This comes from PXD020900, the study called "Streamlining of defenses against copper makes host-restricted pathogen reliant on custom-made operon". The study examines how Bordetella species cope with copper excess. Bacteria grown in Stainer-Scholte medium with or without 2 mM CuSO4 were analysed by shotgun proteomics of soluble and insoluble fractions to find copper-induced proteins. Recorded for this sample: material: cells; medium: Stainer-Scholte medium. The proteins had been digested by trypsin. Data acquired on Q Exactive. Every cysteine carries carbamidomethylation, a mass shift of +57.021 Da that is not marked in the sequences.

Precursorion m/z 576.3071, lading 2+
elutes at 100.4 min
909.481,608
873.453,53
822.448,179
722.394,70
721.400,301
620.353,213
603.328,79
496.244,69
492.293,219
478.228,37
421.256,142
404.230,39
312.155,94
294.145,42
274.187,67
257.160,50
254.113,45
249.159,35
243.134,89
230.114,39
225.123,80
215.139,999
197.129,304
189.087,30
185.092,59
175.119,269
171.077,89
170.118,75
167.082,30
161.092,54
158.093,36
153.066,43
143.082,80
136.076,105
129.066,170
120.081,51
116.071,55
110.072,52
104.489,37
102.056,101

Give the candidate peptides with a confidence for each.
EISTTQAFVR [99%]

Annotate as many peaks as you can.
102.056 → a1
120.081 → immonium F
158.093 → y1-NH3
161.092 → internal ST-CO
171.077 → internal ST-H2O
175.119 → y1
189.087 → internal ST
215.139 → a2
225.123 → b2-H2O
230.114 → internal TQ
243.134 → b2
257.160 → y2-NH3
274.187 → y2
312.155 → b3-H2O
404.230 → y3-NH3
421.256 → y3
492.293 → y4
603.328 → y5-NH3
620.353 → y5
721.400 → y6
822.448 → y7
909.481 → y8

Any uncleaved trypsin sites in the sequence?
No.

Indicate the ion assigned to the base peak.
The peak at m/z 215.139 is assigned to a2, which represents the first 2 residues (EI), charge 1+, minus CO.

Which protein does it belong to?
Pyruvate dehydrogenase E1 component (aceE, A0ABR4RFW5), residues 504 to 513.